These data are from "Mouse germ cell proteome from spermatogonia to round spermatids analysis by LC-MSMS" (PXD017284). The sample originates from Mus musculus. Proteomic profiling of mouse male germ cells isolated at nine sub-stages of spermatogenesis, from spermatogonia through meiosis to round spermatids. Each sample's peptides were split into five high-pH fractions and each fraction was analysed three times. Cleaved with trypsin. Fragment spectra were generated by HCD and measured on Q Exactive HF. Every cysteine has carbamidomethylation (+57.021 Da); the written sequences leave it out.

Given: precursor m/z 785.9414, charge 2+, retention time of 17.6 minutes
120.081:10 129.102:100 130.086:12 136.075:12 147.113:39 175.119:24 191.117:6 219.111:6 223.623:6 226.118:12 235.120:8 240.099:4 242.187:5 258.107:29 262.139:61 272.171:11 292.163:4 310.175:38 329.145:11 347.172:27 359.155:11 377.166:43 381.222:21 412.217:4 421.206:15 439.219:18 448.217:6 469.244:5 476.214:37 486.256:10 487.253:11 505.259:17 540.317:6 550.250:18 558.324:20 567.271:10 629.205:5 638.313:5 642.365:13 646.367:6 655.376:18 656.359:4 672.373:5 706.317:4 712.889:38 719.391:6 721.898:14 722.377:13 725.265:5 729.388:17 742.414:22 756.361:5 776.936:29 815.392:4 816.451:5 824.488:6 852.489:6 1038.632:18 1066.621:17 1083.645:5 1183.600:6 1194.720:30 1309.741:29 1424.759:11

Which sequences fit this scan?
IKEDRPITIKDDK [99%]

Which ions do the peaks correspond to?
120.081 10 unassigned
129.102 100 y(1)-H2O
130.086 12 y(1)-NH3
136.075 12 unassigned
147.113 39 y(1)
175.119 24 unassigned
191.117 6 unassigned
219.111 6 unassigned
223.623 6 unassigned
226.118 12 unassigned
235.120 8 unassigned
240.099 4 unassigned
242.187 5 b(2)
258.107 29 unassigned
262.139 61 y(2)
272.171 11 unassigned
292.163 4 unassigned
310.175 38 unassigned
329.145 11 unassigned
347.172 27 unassigned
359.155 11 y(3)-H2O
377.166 43 y(3)
381.222 21 unassigned
412.217 4 unassigned
421.206 15 unassigned
439.219 18 unassigned
448.217 6 unassigned
469.244 5 unassigned
476.214 37 unassigned
486.256 10 b(4)
487.253 11 y(4)-H2O
505.259 17 y(4)
540.317 6 unassigned
550.250 18 unassigned
558.324 20 unassigned
567.271 10 unassigned
629.205 5 unassigned
638.313 5 unassigned
642.365 13 unassigned
646.367 6 b(11)-H2O++
655.376 18 b(11)++
656.359 4 unassigned
672.373 5 unassigned
706.317 4 unassigned
712.889 38 b(12)++
719.391 6 y(6)
721.898 14 unassigned
722.377 13 b(6)-NH3
725.265 5 unassigned
729.388 17 unassigned
742.414 22 unassigned
756.361 5 unassigned
776.936 29 p-H2O++
815.392 4 unassigned
816.451 5 unassigned
824.488 6 unassigned
852.489 6 b(7)
1038.632 18 a(9)
1066.621 17 b(9)
1083.645 5 unassigned
1183.600 6 unassigned
1194.720 30 b(10)
1309.741 29 b(11)
1424.759 11 b(12)

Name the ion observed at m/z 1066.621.
It is b(9) at m/z 1066.621: the first 9 residues (IKEDRPITI), charge 1+.

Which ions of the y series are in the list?
y1, y2, y3, y4 and y6.